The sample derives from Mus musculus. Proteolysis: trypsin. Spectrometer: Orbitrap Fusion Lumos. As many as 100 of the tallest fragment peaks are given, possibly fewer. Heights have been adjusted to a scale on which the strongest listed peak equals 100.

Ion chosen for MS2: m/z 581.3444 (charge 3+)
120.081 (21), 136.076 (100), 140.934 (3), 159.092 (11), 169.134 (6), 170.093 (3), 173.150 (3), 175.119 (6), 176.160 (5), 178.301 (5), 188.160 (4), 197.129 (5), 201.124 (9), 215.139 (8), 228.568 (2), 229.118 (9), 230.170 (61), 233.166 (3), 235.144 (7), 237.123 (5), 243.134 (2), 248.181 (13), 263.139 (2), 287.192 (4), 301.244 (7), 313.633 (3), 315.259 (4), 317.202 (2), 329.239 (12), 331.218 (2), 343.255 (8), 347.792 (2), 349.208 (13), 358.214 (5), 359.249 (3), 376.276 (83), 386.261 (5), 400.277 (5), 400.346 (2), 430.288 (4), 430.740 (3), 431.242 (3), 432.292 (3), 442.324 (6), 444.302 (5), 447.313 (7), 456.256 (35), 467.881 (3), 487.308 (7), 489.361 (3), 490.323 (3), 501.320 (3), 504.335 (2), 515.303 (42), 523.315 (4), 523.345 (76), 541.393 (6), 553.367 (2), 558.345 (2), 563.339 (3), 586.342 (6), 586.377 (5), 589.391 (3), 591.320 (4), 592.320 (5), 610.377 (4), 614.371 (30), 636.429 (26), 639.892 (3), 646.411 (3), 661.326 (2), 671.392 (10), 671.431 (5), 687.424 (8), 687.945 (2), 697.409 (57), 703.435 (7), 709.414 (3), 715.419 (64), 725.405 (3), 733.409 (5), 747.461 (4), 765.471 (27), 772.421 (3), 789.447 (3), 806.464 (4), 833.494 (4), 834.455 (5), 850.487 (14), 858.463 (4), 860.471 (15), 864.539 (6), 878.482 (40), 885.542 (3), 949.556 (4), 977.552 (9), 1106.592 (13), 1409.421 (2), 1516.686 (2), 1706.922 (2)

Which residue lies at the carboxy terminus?
Lysine [K].

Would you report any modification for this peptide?
Yes, this peptide carries a TMT 6/10/11-plex tag on the N-terminus and a TMT 6/10/11-plex tag on K11.

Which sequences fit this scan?
[+229.1629]-VGEVTYVELFK[+229.1629]
Confidence: secure, 99%

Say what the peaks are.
{"376.276": "y1", "523.345": "y2", "636.429": "y3", "765.471": "y4", "864.539": "y5", "329.239": "b1", "386.261": "b2", "515.303": "b3", "614.371": "b4", "715.419": "b5", "878.482": "b6", "977.552": "b7", "1106.592": "b8", "359.249": "y1-NH3", "747.461": "y4-H2O", "697.409": "b5-H2O", "860.471": "b6-H2O", "301.244": "a1", "487.308": "a3", "586.377": "a4", "687.424": "a5", "850.487": "a6", "949.556": "a7", "201.124": "int. VT", "215.139": "int. EL-CO", "229.118": "int. EV", "235.144": "int. YV-CO", "243.134": "int. EL", "263.139": "int. YV", "120.081": "imm F", "136.076": "imm Y", "230.170": "cleaved tag"}

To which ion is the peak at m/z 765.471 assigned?
Identity of m/z 765.471: y4 - the last 4 residues (ELFK), charge 1+.

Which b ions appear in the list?
b1, b2, b3, b4, b5, b6, b7 and b8.

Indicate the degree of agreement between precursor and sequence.
Using the theoretical m/z of 581.3429, one obtains an error of +2.6 ppm.

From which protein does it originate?
Myelin expression factor 2 (Myef2, Q8C854), residues 115 to 125.